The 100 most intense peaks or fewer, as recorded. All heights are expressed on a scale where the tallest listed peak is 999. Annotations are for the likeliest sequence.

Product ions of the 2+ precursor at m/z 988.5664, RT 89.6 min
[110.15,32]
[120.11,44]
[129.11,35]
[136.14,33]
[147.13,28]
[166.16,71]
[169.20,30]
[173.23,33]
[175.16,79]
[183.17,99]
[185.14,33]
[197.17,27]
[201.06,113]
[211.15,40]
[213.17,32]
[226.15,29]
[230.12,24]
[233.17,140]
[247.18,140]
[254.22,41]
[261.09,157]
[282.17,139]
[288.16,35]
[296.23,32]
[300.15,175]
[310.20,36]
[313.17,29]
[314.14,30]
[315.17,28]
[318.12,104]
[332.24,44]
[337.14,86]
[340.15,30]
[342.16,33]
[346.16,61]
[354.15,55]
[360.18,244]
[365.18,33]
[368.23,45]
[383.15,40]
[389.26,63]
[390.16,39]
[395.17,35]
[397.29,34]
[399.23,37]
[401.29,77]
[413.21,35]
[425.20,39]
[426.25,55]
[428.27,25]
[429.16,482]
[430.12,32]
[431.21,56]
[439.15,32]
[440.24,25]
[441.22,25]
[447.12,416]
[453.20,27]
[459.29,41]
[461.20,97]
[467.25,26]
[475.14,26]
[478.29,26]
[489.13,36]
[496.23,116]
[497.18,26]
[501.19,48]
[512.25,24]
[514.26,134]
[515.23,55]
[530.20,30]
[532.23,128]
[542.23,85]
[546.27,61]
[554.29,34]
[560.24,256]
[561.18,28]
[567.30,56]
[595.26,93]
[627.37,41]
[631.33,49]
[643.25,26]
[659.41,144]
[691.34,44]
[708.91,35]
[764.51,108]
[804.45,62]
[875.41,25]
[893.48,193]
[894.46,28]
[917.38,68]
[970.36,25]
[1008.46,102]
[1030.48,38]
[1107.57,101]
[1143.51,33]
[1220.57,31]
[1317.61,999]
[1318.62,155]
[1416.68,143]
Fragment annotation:
| m/z | ion |
|---|---|
| 175.16 | y1 +R |
| 288.16 | y2 +I |
| 401.29 | y3 +L |
| 514.26 | y4 +I |
| 627.37 | y5 +L |
| 764.51 | y6 +H |
| 893.48 | y7 +E |
| 1008.46 | y8 +D |
| 1107.57 | y9 +V |
| 1220.57 | y10 +I |
| 1317.61 | y11 +P |
| 1416.68 | y12 +V |
| 201.06 | b2 +EA |
| 300.15 | b3 +V |
| 447.12 | b4 +M(+15.99) |
| 560.24 | b5 +I |
| 383.15 | y3-H2O |
| 875.41 | y7-H2O |
| 183.17 | b2-H2O |
| 282.17 | b3-H2O |
| 429.16 | b4-H2O |
| 542.23 | b5-H2O |
| 532.23 | a5 |
| 631.33 | a6 |
| 659.41 | b6 or y11^2 |
| 110.15 | imm H |
| 430.12 | b4-H2O+i |
| 515.23 | y4+i |
| 561.18 | b5+i |
| 894.46 | y7+i |
| 1318.62 | y11+i |
Call: EAVM(+15.99)IVPIVDEHLILIR
Probability correct: 99%
Formula: C90H154N22O25S; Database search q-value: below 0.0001; Observed mass: 1975.118 Da

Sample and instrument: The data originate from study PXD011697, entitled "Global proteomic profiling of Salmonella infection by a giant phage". The sample derives from Salmonella phage SPN3US. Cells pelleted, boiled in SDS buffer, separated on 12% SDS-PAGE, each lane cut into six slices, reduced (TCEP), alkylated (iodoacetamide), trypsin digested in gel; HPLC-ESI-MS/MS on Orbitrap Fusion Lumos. The sample: material: cells; medium: M9CA medium with glucose. enzyme=trypsin. Note that the instrument was Orbitrap Fusion Lumos. MS2 resolution: low (0.5 m/z tolerance).